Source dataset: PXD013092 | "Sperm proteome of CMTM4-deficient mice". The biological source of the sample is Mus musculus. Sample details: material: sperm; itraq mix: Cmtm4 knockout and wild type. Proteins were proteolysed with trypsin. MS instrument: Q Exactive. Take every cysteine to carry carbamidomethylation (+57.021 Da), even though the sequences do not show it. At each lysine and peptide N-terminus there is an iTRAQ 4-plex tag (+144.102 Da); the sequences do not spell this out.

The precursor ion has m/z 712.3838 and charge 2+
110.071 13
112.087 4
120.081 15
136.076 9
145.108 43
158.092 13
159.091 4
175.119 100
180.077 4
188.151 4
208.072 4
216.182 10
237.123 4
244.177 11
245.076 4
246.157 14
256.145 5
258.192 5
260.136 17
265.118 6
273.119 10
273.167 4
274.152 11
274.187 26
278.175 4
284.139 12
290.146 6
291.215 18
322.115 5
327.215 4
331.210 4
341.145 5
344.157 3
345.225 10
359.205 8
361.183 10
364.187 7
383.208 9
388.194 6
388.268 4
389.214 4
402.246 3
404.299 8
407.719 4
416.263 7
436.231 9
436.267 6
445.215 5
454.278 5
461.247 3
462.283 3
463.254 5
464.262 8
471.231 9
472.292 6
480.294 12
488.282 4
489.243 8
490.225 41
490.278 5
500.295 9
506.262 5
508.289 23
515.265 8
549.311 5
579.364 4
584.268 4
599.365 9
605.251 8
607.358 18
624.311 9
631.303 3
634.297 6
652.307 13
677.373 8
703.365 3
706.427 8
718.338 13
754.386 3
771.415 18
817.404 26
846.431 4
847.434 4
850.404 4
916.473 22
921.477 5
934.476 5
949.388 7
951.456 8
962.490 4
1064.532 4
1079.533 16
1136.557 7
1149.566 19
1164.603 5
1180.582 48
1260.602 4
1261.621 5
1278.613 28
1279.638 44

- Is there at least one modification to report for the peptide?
  None to report.

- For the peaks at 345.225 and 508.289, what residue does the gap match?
  The spacing of 163.064 matches tyrosine (Y), whose residue mass is 163.063.

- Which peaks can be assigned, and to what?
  {"R-17 immonium": 112.087, "Y immonium": 136.076, "cleaved tag": 145.108, "y(1)-17": 158.092, "y(1)": 175.119, "a(1)": 216.182, "internal TY-28": 237.123, "b(1)": 244.177, "internal DE": 245.076, "internal TY": 265.118, "y(2)-17": 273.119, "y(2)": 290.146, "b(2)-18": 327.215, "y(3)-17": 344.157, "b(2)": 345.225, "y(3)": 361.183, "internal TYV": 364.187, "internal TYVV": 463.254, "a(3)": 480.294, "y(4)": 490.225, "b(3)-18": 490.278, "b(3)": 508.289, "a(4)": 579.364, "y(5)": 605.251, "b(4)": 607.358, "b(5)": 706.427, "y(6)": 718.338, "y(7)": 817.404, "y(8)": 916.473, "y(9)": 1079.533, "y(10)": 1180.582}

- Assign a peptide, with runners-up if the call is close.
  VTYVVLDEADR (confident, 99%)

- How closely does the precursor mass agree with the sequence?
  The m/z calculates to 712.3811, so the error is +3.8 ppm.

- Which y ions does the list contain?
  y1, y2, y3, y4, y5, y6, y7, y8, y9 and y10.